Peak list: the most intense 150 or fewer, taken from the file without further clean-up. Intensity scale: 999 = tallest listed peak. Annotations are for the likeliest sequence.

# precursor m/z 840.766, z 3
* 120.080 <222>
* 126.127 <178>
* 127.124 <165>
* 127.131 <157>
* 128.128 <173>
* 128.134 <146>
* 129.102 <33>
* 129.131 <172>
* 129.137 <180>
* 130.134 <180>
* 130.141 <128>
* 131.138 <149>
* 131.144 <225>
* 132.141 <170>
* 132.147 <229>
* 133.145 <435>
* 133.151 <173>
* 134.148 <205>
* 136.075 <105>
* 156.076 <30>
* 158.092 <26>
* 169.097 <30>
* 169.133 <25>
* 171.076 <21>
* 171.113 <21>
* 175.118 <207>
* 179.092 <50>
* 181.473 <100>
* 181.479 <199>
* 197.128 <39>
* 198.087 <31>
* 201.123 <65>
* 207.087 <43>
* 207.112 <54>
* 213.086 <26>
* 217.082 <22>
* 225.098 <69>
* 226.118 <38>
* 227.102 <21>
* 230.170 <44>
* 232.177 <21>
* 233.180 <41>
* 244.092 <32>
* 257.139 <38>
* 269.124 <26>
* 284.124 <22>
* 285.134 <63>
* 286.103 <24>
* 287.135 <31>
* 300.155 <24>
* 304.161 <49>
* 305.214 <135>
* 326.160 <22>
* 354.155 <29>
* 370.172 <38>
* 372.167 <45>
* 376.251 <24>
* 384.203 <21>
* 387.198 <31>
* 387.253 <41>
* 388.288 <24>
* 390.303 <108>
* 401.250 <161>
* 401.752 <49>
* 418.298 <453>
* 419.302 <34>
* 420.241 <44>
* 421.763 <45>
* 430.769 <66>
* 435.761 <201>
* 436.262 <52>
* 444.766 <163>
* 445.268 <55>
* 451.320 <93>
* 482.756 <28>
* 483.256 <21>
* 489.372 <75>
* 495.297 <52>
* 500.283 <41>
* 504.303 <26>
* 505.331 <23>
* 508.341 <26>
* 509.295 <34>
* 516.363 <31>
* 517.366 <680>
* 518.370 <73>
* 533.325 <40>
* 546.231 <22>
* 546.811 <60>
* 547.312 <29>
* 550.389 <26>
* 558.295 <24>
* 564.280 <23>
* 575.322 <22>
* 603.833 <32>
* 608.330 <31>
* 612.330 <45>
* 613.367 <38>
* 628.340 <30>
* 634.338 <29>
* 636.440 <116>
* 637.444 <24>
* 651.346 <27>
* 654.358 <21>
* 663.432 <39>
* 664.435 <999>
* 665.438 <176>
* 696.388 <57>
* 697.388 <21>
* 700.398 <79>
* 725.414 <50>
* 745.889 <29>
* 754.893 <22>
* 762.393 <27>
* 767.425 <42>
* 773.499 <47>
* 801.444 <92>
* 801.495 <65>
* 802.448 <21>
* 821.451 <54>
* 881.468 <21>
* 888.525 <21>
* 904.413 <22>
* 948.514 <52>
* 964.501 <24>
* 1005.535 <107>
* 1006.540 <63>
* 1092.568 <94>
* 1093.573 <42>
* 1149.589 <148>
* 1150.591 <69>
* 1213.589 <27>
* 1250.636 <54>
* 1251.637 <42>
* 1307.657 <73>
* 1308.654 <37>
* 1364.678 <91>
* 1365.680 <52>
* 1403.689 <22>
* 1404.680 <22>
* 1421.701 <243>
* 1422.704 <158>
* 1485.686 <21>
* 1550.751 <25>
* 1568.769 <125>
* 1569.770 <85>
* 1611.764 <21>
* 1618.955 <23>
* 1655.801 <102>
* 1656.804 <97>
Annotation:
175.118: y1
304.161: y2
564.280: y4
1213.589: y11
1485.686: y15
418.298: b1
517.366: b2
664.435: b3
801.495: b4
401.250: b4++
888.525: b5
444.766: b5++
546.811: b7++
575.322: b8++
603.833: b9++
654.358: b10++
754.893: b13++
158.092: y1-NH3
287.135: y2-NH3
387.198: y3-CH4SO
500.283: y4-CH4SO
613.367: y5-CH4SO
700.398: y6-CH4SO
801.444: y7-CH4SO
948.514: y8-CH4SO
1005.535: y9-CH4SO
1092.568: y10-CH4SO
1149.589: y11-CH4SO
1250.636: y12-CH4SO
1307.657: y13-CH4SO
1364.678: y14-CH4SO
1421.701: y15-CH4SO
1568.769: y16-CH4SO
1655.801: y17-CH4SO
435.761: b5-H2O++
509.295: b6-H2O++
745.889: b13-H2O++
390.303: a1
489.372: a2
636.440: a3
773.499: a4
201.123: internal-SL
207.087: internal-HS-H2O
225.098: internal-HS
257.139: internal-FH-CO
285.134: internal-FH
354.155: internal-FHS-H2O
372.167: internal-FHS
384.203: internal-VFH
120.080: imm. F
305.214: whole tag
126.127: tag reporter
127.124: tag reporter
127.131: tag reporter
128.128: tag reporter
128.134: tag reporter
129.131: tag reporter
129.137: tag reporter
130.134: tag reporter
130.141: tag reporter
131.138: tag reporter
131.144: tag reporter
132.141: tag reporter
132.147: tag reporter
133.145: tag reporter
133.151: tag reporter
134.148: tag reporter
401.752: b4++ M+1
419.302: b1 M+1
436.262: b5-H2O++ M+1
445.268: b5++ M+1
518.370: b2 M+1
547.312: b7++ M+1
637.444: a3 M+1
665.438: b3 M+1
802.448: y7-CH4SO M+1
1006.540: y9-CH4SO M+1
1093.573: y10-CH4SO M+1
1150.591: y11-CH4SO M+1
1251.637: y12-CH4SO M+1
1308.654: y13-CH4SO M+1
1365.680: y14-CH4SO M+1
1422.704: y15-CH4SO M+1
1569.770: y16-CH4SO M+1
1656.804: y17-CH4SO M+1
Interpretation: [+304.2071]-LVFHSFGGGTGSGFTSLLM[+15.9949]ER 99%
Intensity explained: 80% | Bond coverage: 14 of 20 | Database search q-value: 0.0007 | Precursor neutral mass: 2519.276 Da | Peptide ends: one end was not made by the enzyme | Residues the ladder does not order: G11-G13, F14-L17, L18-M19

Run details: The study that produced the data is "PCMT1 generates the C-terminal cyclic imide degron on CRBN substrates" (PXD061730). The study covers Homo sapiens and Mus musculus. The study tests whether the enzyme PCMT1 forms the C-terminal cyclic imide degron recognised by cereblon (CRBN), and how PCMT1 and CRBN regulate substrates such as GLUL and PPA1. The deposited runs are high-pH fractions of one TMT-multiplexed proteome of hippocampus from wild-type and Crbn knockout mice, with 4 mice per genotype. The sample: run type: fraction series; material: hippocampus; tmt channels: wild type and Crbn knockout mice (4 each); fraction: 14. The proteins underwent trypsin digestion. The instrument in this experiment was Orbitrap Eclipse; ions were fragmented by HCD.